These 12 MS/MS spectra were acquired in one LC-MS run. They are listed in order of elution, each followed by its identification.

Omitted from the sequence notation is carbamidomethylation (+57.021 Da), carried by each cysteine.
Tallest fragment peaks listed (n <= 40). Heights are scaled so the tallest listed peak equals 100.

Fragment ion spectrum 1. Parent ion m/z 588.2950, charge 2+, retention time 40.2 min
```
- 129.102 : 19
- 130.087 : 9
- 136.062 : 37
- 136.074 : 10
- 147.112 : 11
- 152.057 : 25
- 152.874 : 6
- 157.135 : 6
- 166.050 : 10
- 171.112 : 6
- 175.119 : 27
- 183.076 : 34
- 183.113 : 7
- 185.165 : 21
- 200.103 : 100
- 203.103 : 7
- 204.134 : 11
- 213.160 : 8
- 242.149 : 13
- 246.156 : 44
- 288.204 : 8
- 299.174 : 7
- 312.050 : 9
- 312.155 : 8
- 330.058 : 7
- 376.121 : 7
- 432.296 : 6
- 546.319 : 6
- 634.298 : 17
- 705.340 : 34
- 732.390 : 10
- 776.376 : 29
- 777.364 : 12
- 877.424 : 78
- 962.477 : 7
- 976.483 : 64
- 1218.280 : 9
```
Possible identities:
1. AQVTAALCDAR 99%
Peak annotations: 175.12 y1, 183.08 b2-NH3, 200.10 b2, 246.16 y2, 299.17 b3, 634.30 y5, 705.34 y6, 776.38 y7, 877.42 y8, 976.48 y9

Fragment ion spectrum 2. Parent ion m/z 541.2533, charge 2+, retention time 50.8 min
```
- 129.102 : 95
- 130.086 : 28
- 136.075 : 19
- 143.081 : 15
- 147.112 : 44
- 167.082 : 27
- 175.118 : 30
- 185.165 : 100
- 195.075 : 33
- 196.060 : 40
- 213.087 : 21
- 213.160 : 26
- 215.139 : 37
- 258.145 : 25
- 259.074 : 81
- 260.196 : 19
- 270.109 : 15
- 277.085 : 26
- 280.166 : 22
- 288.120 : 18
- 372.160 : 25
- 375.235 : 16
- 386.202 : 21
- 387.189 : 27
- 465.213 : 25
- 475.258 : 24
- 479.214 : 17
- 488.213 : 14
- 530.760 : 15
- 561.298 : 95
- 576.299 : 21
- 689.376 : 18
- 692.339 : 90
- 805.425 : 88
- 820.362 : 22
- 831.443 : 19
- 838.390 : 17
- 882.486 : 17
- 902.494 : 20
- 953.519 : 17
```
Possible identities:
1. EM(ox)LMGELSR 99%
Peak annotations: 175.12 y1, 213.09 b2-CH4SO, 259.07 b2-H2O, 277.09 b2, 372.16 b3-H2O, 375.24 y3, 387.19 GELS internal, 561.30 y5, 692.34 y6, 805.43 y7, 820.36 b7

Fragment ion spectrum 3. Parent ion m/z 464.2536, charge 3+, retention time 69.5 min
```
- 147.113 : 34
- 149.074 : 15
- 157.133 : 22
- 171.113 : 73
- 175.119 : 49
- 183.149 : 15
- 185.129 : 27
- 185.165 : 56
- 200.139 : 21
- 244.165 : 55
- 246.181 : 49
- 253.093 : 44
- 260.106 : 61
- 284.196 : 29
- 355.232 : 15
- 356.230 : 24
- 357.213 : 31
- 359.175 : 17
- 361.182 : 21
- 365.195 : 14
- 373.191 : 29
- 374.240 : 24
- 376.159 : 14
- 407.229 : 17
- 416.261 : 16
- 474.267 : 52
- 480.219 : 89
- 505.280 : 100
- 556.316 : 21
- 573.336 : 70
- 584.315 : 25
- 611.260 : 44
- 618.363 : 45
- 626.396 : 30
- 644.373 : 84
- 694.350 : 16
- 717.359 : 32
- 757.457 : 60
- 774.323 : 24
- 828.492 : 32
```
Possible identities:
1. RGEIGALDYLQR 90%
Peak annotations: 175.12 y1, 416.26 y3, 556.32 a6, 584.32 b6, 694.35 y5
Looks chimeric with: VALAVLADR, charge 2, m/z 464.28; its peaks: 171.11 b2, 284.20 b3, 355.23 b4, 361.18 y3, 474.27 y4, 573.34 y5, 644.37 y6, 757.46 y7, 828.49 y8

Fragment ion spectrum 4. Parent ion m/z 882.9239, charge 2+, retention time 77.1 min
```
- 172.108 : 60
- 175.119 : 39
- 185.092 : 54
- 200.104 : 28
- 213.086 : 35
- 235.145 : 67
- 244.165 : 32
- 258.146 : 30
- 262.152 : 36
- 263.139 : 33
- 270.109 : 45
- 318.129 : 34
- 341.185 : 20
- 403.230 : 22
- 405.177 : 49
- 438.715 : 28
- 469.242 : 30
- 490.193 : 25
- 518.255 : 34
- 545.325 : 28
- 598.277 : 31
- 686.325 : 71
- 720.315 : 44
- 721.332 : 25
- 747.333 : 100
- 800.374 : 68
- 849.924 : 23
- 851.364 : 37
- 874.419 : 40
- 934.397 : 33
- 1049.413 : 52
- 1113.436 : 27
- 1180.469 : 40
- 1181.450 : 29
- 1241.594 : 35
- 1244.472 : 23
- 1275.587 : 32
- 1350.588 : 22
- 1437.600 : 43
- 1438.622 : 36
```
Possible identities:
1. EALFELADRDDVESR 90%
Peak annotations: 175.12 y1, 262.15 y2, 438.72 y7++, 720.32 y6, 874.42 parent-NH3++, 1275.59 b11

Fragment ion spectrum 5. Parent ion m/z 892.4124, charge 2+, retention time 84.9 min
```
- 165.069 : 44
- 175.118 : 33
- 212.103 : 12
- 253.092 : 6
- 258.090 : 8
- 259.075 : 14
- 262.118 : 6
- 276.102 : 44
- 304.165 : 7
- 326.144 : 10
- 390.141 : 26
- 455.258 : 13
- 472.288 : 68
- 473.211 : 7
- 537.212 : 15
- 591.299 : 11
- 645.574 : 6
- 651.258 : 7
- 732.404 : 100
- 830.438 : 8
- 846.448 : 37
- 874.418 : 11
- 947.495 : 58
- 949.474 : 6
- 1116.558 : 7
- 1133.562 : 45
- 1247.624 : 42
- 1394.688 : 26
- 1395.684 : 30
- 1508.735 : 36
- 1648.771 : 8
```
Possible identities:
1. M(ox)QNFNWTNPYPTVR 99%
Peak annotations: 175.12 y1, 212.10 b2-CH4SO, 258.09 b2-H2O, 259.08 b2-NH3, 262.12 NF internal, 276.10 b2, 326.14 b3-CH4SO, 390.14 b3, 455.26 y4-NH3, 472.29 y4, 473.21 b4-CH4SO, 537.21 b4, 651.26 b5, 732.40 y6, 846.45 y7, 947.50 y8, 1116.56 y9-NH3, 1133.56 y9, 1247.62 y10, 1394.69 y11, 1395.68 y11 isotope, 1508.74 y12

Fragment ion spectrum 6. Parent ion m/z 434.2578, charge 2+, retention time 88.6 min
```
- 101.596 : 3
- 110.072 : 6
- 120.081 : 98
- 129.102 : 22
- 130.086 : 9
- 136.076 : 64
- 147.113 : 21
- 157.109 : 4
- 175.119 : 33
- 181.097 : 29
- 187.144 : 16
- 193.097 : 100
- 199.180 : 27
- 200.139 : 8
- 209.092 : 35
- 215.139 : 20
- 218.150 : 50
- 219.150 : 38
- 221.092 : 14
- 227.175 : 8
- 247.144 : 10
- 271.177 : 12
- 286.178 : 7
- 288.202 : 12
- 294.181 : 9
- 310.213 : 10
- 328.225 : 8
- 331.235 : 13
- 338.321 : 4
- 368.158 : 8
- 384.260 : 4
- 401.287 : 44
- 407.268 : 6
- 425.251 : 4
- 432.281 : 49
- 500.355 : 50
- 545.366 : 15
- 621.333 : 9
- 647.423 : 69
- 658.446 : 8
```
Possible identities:
1. GYFVILR 99%
Peak annotations: 120.08 F immonium, 136.08 Y immonium, 157.11 y1-H2O, 175.12 y1, 193.10 a2, 199.18 IL-CO internal, 219.15 FV-CO internal, 221.09 b2, 227.18 IL internal, 247.14 FV internal, 271.18 y2-NH3, 288.20 y2, 368.16 b3, 384.26 y3-NH3, 401.29 y3, 425.25 parent-H2O++, 500.36 y4, 647.42 y5

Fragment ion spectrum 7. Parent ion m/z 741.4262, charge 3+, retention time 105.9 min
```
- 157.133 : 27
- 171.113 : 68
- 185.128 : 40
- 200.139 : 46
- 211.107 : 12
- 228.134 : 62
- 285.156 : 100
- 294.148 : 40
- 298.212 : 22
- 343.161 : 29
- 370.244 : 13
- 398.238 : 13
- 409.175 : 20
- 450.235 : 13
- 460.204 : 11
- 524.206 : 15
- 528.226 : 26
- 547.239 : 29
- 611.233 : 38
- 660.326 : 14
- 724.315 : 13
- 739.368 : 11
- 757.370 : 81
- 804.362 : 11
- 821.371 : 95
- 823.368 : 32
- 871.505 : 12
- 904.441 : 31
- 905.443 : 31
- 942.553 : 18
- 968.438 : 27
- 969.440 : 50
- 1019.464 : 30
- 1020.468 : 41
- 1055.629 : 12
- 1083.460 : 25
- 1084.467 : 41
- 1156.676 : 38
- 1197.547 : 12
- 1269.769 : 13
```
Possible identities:
1. ALLAVDGANQITLANQIVNKR 90%
Peak annotations: 157.13 a2, 185.13 b2, 298.21 b3, 871.51 y7, 942.55 y8, 1055.63 y9, 1156.68 y10, 1269.77 y11
Looks chimeric with: GLNLDFPLSDDM(ox)K, charge 2, m/z 740.85; its peaks: 171.11 b2, 285.16 b3, 294.15 y2, 398.24 b4, 409.18 y3, 611.23 y5, 724.32 y6, 821.37 y7, 968.44 y8, 1083.46 y9

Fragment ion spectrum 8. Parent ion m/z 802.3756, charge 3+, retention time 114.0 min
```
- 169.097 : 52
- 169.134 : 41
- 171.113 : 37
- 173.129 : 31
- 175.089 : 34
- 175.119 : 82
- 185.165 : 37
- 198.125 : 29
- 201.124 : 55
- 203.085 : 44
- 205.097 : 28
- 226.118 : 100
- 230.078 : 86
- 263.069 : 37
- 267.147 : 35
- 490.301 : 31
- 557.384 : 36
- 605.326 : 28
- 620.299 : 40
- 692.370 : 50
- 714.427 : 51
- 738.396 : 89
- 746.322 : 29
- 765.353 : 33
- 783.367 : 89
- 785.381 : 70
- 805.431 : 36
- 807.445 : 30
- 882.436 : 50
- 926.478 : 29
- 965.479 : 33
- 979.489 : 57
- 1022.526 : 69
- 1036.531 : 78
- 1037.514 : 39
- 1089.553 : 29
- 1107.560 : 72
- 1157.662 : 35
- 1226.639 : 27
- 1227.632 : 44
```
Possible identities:
1. FFGTMCLSEPQAGSSLSDITTR 90%
Peak annotations: 175.12 y1, 267.15 a2, 490.30 y4, 605.33 y5, 692.37 y6, 805.43 y7, 979.49 y9, 1036.53 y10, 1089.55 y11-H2O, 1107.56 y11

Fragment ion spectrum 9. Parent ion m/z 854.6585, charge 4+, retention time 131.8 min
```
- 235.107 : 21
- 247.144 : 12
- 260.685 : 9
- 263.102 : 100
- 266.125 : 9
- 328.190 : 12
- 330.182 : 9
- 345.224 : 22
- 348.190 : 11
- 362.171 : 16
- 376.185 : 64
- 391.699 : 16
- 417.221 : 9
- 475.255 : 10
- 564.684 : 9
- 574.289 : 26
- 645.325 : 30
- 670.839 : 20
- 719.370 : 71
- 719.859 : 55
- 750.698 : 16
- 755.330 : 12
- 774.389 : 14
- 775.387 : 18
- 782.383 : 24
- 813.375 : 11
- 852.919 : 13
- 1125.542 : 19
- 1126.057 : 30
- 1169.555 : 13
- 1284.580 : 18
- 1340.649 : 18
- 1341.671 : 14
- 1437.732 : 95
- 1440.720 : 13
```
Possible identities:
1. FDIVFDLNDSPAFTMHQPPQGYLHAGGDVAR 90%
Peak annotations: 235.11 a2, 247.14 VF internal, 263.10 b2, 266.13 HQ internal, 345.22 y3, 348.19 a3, 362.17 VFD internal, 376.19 b3, 391.70 y8++, 475.26 b4, 574.29 y6, 645.33 y7, 670.84 y13++, 719.37 y14++, 750.70 y21+++, 774.39 y15-H2O++, 782.38 y8, 1125.54 y21++, 1340.65 y13, 1437.73 y14

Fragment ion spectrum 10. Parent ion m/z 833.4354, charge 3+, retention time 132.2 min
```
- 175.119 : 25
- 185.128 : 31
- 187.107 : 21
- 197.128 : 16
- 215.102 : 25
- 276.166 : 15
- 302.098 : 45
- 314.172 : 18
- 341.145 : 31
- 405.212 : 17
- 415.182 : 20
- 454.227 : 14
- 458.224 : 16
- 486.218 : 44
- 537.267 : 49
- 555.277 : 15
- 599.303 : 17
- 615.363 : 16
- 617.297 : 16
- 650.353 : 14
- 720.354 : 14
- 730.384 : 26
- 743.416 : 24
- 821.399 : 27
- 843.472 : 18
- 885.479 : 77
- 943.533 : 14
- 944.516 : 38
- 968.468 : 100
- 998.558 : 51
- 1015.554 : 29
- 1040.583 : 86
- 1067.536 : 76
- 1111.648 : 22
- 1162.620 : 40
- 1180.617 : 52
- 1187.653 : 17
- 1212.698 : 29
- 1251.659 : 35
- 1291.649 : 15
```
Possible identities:
1. DVVQQATQQLAEFPTVQALQQR 90%
Peak annotations: 175.12 y1, 187.11 a2, 215.10 b2, 314.17 b3, 615.36 y5, 743.42 y6, 943.53 y8, 1040.58 y9, 1187.65 y10

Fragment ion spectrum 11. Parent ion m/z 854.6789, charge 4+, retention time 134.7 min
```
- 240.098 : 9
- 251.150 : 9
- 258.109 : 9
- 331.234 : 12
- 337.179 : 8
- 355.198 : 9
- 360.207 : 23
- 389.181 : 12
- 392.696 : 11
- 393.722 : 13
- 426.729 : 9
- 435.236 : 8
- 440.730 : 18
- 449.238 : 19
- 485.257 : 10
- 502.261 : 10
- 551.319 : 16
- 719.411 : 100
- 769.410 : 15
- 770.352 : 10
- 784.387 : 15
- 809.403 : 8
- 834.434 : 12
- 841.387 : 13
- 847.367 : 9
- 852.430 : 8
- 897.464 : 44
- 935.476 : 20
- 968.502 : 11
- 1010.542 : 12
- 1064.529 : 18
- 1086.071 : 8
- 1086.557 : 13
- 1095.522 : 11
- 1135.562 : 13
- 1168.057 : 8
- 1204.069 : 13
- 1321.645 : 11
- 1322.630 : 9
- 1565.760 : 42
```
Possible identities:
1. LPEKTEAQLAEQFDIHPFWAETDPAGYLAK 90%
Peak annotations: 240.10 EQ-H2O internal, 251.15 IH internal, 258.11 EQ internal, 331.23 y3, 355.20 PEK internal, 360.21 y7++, 389.18 PAGY internal, 440.73 b8-NH3++, 449.24 b8++, 551.32 y5, 719.41 y7, 769.41 b7, 834.43 y8, 897.46 b8, 935.48 y9, 1010.54 b9, 1064.53 y10, 1135.56 y11, 1168.06 y20++, 1321.65 y12, 1565.76 y14

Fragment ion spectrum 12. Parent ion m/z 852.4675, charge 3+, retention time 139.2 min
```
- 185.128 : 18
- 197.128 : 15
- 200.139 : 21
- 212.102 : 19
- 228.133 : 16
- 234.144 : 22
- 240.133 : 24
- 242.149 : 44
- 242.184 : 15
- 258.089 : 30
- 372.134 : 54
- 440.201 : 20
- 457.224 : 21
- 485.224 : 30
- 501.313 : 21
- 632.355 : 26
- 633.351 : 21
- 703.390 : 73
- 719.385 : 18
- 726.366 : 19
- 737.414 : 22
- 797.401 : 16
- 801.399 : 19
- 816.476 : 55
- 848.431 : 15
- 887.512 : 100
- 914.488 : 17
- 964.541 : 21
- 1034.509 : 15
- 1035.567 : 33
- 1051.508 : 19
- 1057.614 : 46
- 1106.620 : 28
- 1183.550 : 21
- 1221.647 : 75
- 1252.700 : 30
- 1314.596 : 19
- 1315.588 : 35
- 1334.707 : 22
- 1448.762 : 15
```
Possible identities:
1. IKPGDTLIEATSGNTGIALAMAAAIR 90%
Peak annotations: 242.15 GIA internal, 242.18 b2, 501.31 y5, 632.36 y6, 703.39 y7, 816.48 y8, 887.51 y9, 1057.61 y11, 1221.65 y25++

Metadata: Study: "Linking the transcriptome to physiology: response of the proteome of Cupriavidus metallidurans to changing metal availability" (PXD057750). The sample was prepared from Cupriavidus metallidurans CH34. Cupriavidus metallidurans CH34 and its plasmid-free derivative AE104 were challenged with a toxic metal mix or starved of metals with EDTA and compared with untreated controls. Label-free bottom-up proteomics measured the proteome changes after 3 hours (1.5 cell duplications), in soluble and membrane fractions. Sample details: medium: Tris-buffered mineral salt medium with sodium gluconate. Proteins were cut into peptides with trypsin. MS2 spectra: HCD, acquired on Orbitrap Exploris 480.